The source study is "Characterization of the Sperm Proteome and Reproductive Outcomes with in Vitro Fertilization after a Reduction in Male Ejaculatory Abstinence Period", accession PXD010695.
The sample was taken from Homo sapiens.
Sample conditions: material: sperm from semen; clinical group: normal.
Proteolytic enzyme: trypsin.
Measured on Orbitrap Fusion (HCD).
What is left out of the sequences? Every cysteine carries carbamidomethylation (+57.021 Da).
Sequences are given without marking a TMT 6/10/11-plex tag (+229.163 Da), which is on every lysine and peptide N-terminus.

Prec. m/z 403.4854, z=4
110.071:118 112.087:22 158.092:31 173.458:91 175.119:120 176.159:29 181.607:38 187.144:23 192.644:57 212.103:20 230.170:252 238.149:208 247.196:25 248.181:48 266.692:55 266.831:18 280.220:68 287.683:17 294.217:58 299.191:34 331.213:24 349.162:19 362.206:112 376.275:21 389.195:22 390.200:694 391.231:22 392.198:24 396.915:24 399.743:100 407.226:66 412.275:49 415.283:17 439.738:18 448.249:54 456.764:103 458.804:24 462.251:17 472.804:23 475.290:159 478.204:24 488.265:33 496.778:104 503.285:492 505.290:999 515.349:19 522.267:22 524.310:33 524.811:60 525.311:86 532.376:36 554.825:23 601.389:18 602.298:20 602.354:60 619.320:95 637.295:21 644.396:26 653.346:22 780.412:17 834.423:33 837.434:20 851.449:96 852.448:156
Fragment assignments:
mz,ion
175.12,y1+
532.38,y2+
266.69,y2++
331.21,y3++
399.74,y4++
266.83,y4+++
456.76,y5++
505.29,y6++
554.83,y7++
390.20,b1+
503.29,b2+
602.35,b3+
158.09,y1-NH3+
515.35,y2-NH3+
644.40,y3-NH3+
391.23,y4-NH3++
448.25,y5-NH3++
496.78,y6-NH3++
362.21,a1+
475.29,a2+
212.10,int. PN
349.16,int. PNH
478.20,int. PNHE
110.07,immonium H
112.09,immonium R-NH3
230.17,whole tag
Proposed peptide: CIVPNHEKR
Confidence: 0.99
Mods: only the fixed ones
Molecular formula: C64[13C]8H121N19[15N]2O18S
Mass error: -0.2 ppm
Share of listed intensity explained: 68%
Backbone bonds with an ion: 8 of 8
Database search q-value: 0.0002
Source protein: Myosin-14 (MYH14, Q7Z406)
Precursor neutral mass: 1609.912 Da